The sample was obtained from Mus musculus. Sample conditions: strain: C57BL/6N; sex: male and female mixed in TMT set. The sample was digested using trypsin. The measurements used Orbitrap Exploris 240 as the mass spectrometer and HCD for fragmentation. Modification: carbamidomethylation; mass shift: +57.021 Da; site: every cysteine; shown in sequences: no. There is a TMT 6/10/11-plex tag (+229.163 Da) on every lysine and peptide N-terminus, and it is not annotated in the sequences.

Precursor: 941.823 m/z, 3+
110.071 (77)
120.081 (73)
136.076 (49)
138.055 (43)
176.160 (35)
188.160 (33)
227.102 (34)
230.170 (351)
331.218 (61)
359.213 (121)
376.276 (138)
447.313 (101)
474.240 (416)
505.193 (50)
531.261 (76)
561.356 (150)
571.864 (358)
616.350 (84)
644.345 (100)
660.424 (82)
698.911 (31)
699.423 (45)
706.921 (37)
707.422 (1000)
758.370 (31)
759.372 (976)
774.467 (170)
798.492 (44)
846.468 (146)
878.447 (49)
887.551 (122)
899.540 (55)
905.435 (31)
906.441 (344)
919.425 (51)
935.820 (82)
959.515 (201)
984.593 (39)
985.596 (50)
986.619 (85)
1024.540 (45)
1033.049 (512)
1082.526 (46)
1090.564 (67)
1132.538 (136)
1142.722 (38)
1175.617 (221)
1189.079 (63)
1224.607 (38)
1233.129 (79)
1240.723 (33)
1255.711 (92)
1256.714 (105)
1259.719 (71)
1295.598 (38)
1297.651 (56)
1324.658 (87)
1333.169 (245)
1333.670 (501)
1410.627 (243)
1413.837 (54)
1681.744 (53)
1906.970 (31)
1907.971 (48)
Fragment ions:
mz,ion
376.276,y1
447.313,y2
561.356,y3
660.424,y4
774.467,y5
887.551,y6
986.619,y7
1142.722,y8
571.864,y8(2+)
1413.837,y11
707.422,y11(2+)
846.468,y13(2+)
959.515,y15(2+)
1033.049,y16(2+)
1090.564,y17(2+)
1175.617,y19(2+)
1233.129,y20(2+)
359.213,b1
474.240,b2
531.261,b3
644.345,b4
759.372,b5
906.441,b6
1132.538,b8
1295.598,b9
1410.627,b10
1681.744,b13
919.425,b14(2+)
1082.526,b17(2+)
1189.079,b19(2+)
1224.607,b20(2+)
1240.723,y9-17
698.911,y11-17(2+)
1024.540,y16-17(2+)
331.218,a1
616.350,a4
878.447,a6
935.820,prec-18(3+)
227.102,int(PE)
505.193,int(PEYD)
120.081,Imm-F
136.076,Imm-Y
230.170,intact tag
Peptide: EDGLDFPEYDGVDRVINVNAK
Reliability: 99%
Chemical formula: C119[13C]8H197N29[15N]2O41; Calculated mass: 2822.4492 Da; Bond coverage: 17 of 20; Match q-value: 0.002; Species: Mus musculus; Termini: one end was not made by the enzyme; Order taken from the database: P7-E8, G11-D13